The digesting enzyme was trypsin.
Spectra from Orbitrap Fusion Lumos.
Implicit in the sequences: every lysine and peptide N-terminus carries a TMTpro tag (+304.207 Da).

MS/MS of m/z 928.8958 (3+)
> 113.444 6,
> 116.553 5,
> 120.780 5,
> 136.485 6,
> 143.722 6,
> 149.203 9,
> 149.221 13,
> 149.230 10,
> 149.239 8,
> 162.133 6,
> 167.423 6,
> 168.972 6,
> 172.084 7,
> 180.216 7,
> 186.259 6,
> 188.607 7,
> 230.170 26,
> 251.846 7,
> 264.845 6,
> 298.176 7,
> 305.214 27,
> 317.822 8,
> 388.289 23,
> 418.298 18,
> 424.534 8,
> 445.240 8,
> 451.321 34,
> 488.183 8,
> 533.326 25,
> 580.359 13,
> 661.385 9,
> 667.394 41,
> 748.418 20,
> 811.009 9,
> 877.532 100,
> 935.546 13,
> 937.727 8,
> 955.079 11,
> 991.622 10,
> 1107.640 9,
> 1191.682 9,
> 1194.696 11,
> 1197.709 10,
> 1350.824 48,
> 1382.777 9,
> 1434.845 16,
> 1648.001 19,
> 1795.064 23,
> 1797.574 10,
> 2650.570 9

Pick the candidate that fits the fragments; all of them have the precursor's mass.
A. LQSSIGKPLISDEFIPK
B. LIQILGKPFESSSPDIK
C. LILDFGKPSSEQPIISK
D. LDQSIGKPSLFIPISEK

Final answer: D, LDQSIGKPSLFIPISEK.

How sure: near certain, 99%
Marked peaks: int PSL (298.176) | whole tag (305.214) | b1 (418.298) | y1 (451.321) | b2 (533.326) | y2 (580.359) | b3 (661.385) | y3 (667.394) | b4 (748.418) | y5 (877.532) | b7 (1350.824) | y10 (1434.845) | b10 (1648.001) | b11 (1795.064)